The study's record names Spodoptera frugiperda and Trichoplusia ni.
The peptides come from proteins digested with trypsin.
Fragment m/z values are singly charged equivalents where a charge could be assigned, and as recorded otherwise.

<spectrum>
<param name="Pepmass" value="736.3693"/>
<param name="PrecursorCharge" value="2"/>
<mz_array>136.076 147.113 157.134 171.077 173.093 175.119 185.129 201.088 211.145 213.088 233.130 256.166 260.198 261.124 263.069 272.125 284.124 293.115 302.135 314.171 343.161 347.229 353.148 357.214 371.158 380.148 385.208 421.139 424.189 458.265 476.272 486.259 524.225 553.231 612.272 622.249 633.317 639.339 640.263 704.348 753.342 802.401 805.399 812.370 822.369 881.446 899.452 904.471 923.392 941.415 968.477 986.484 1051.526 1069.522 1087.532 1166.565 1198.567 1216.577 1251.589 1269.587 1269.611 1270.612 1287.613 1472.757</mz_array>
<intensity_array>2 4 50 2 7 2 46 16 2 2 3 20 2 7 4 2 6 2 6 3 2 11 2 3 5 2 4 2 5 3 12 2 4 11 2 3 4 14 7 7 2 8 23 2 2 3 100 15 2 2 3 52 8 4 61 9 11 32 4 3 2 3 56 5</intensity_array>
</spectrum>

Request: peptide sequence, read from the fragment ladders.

For precursor m/z 736.3693 and charge 2+: neutral mass 1470.724 Da.

Reading the y ions from the C-terminus, with water plus a proton (19.018) as the start:
y1 147.113: +128.095 = K
y2 260.198: +113.085 = L/I
y3 347.229: +87.031 = S
y4 476.272: +129.043 = E
y5 639.339: +163.067 = Y
y6 802.401: +163.062 = Y
y7 899.452: +97.051 = P
y8 986.484: +87.032 = S
y9 1087.532: +101.048 = T
y10 1216.577: +129.045 = E
y11 1287.613: +71.036 = A
Whole peptide (MH+) minus the last y ion: 184.12 = tentatively A + L/I, order unknown

b ladder (N-terminus first), start = proton (1.007):
b2 185.129: +184.122 = tentatively A + L/I, order unknown
b3 256.166: +71.037 = A
b4 385.208: +129.042 = E
b5 486.259: +101.051 = T

Result: [gap 184.122]AETSPYYESLK, incomplete where a mass is shown. Read L as L or I.

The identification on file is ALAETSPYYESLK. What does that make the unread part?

The gap of 184.122 is AL, calculated 184.121.
Calculated mass 1470.724 Da; observed 1470.724 Da.

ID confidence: 99%
Annotation: 136.076 (immonium Y), 147.113 (y(1)), 157.134 (a(2)), 173.093 (internal AE-28), 185.129 (b(2)), 201.088 (internal AE), 233.130 (internal PY-28), 256.166 (b(3)), 260.198 (y(2)), 261.124 (internal PY), 284.124 (internal AET-18), 293.115 (internal YE), 302.135 (internal AET), 314.171 (internal LAE), 347.229 (y(3)), 357.214 (a(4)), 380.148 (internal YES), 385.208 (b(4)), 424.189 (internal PYY), 458.265 (y(4)-18), 476.272 (y(4)), 486.259 (b(5)), 553.231 (internal PYYE), 639.339 (y(5)), 640.263 (internal PYYES), 753.342 (internal PYYESL), 802.401 (y(6)), 881.446 (y(7)-18), 899.452 (y(7)), 968.477 (y(8)-18), 986.484 (y(8)), 1069.522 (y(9)-18), 1087.532 (y(9)), 1198.567 (y(10)-18), 1216.577 (y(10)), 1269.611 (y(11)-18), 1270.612 (y(11)-18 isotope), 1287.613 (y(11))